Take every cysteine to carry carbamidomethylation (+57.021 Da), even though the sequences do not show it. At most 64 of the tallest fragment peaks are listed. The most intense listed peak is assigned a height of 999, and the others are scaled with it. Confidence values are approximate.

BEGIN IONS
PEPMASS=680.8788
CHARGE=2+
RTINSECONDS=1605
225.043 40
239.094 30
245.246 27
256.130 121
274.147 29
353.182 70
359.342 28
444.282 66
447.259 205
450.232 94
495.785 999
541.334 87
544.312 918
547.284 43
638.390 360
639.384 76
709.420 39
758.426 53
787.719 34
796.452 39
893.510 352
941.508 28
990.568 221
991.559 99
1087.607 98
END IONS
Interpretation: SSVPPPSAPPPK(+72.02)K
Confidence: 80%
Could also be: SSVPPPSAPPPKK(+72.02) - 5%
Localization is not certain.
Precursor neutral mass: 1359.743 Da
Assigned peaks for the leading candidate:
b3-H2O	256.13
b4-H2O	353.18
y3	444.28
y8^2	447.26
b5-H2O	450.23
y9^2	495.79
y4	541.33
y10^2	544.31
b6-H2O	547.28
y5	638.39
y6	709.42
y7	796.45
y8	893.51
y9	990.57
y10	1087.61

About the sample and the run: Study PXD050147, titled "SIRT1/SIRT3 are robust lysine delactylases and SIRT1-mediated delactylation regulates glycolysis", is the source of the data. The sample analysed here came from Homo sapiens. Sample conditions: strain: HepG2; material: cells; health: hepatoblastoma; genotype: SIRT1 knockout; extract: lysine lactylation peptide enrichment (pan anti-Kla). The proteins had been digested by trypsin. Tandem mass spectra were obtained on Q Exactive HF by means of HCD fragmentation.